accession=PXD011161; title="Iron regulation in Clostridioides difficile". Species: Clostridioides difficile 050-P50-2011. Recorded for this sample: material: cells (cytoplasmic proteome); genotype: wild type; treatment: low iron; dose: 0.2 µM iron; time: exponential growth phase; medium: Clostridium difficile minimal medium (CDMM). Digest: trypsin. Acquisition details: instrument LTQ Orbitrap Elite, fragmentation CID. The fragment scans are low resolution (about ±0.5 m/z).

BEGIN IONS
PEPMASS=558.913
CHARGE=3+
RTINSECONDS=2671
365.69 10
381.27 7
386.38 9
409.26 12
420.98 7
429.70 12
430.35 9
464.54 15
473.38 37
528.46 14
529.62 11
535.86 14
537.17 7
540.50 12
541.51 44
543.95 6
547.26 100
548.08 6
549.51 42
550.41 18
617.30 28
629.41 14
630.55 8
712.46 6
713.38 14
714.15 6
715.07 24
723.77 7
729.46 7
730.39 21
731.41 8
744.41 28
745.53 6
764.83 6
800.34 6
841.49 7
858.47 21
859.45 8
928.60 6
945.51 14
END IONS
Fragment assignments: y3 at 381.27 | y4 at 528.46 | y5 at 629.41 | y6 at 744.41 | y7 at 858.47 | y7^2 at 429.70 | y8 at 945.51 | y8^2 at 473.38 | y13^2 at 723.77 | b6 at 617.30 | b7 at 730.39 | b7^2 at 365.69 | b8^2 at 409.26 | b13^2 at 729.46 | b14^2 at 764.83 | y7-17 at 841.49 | y13-18^2 at 715.07 | b7-17 at 713.38 | b8-17 at 800.34 | b7 13C at 731.41 | y6 13C at 745.53 | y7 13C at 859.45
Best candidate: NNSDADLSNDTFYAK, probability 0.99
Formula: C70H103N19O29; Backbone bonds with an ion: 10 of 14; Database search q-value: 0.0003; Measured neutral mass: 1673.717 Da